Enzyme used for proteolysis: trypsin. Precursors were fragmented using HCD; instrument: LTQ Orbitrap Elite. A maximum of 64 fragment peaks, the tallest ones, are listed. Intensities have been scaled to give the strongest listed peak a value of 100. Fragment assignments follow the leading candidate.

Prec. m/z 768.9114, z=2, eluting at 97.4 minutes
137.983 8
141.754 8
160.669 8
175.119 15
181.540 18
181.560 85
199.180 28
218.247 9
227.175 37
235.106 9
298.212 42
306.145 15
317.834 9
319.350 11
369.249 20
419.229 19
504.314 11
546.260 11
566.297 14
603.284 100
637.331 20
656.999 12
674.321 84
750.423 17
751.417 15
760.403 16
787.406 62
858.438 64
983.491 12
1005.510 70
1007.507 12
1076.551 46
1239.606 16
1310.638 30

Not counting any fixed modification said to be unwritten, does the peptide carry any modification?
No, none to report.

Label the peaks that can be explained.
175.119 y1, 199.180 a2, 227.175 b2, 235.106 int. AY, 298.212 b3, 306.145 int. AYA, 419.229 int. LAYA, 546.260 y4, 603.284 y5, 674.321 y6, 750.423 b7, 760.403 p-NH3(2+), 787.406 y7, 858.438 y8, 1005.510 y9, 1076.551 y10, 1239.606 y11, 1310.638 y12

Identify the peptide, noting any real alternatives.
1) LLAYAFALAGNQER: 0.99

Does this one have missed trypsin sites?
No missed sites.

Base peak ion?
m/z 603.284 is labelled y5, which refers to the last 5 residues (GNQER), charge 1+.

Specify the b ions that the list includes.
b2, b3 and b7.